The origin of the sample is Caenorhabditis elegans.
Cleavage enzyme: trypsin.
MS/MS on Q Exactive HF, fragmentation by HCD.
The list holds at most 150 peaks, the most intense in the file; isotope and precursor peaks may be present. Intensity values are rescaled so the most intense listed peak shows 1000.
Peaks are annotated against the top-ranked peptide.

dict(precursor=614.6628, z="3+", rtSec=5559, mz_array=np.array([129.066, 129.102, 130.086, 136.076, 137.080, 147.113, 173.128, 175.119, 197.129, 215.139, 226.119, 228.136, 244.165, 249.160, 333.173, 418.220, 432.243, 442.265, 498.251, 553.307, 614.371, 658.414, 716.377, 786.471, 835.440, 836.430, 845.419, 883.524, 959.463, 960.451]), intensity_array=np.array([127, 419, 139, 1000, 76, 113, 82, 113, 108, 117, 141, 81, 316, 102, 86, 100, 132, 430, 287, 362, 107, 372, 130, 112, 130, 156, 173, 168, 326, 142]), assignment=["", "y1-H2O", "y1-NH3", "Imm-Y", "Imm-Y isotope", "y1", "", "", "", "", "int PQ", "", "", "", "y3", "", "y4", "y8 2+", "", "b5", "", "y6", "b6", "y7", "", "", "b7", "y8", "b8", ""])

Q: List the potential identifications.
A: RPGEIYENPQLIVGEK
Reliability: 0.99

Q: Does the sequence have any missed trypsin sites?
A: No missed cleavages.